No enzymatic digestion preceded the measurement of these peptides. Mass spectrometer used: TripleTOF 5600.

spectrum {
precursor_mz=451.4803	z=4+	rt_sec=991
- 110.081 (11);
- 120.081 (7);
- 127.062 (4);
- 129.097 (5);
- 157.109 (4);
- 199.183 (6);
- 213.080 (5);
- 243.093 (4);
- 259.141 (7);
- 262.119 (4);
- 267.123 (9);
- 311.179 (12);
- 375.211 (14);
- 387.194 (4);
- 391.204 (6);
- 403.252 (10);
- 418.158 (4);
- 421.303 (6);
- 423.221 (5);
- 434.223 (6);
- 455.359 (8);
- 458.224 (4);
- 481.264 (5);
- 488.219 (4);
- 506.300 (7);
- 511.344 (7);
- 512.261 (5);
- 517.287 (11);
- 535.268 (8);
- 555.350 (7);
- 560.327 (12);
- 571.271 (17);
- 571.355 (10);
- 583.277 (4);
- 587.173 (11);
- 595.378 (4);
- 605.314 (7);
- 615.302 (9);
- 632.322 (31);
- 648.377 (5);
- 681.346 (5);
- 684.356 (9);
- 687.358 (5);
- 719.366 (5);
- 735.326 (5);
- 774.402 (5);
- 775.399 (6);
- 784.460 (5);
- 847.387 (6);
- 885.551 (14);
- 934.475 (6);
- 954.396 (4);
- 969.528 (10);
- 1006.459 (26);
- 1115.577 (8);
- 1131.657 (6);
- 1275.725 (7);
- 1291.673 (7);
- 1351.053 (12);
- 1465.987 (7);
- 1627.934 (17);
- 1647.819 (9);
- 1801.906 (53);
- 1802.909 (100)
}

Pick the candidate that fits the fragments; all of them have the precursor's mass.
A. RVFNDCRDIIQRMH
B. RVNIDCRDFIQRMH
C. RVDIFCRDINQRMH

A; RVFNDCRDIIQRMH. Matched ions (b and y): 10 for A, 3 for B and 3 for C.

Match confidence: 99%
Peaks accounted for: b2-NH3^2 at 120.081, b4^2 at 259.141, y9^3 at 391.204, b3 at 403.252, b4 at 517.287, y4 at 571.271, b5-NH3 at 615.302, b5 at 632.322, y5 at 684.356, b6 at 735.326, b8 at 1006.459, b13 at 1647.819, precursor at 1802.909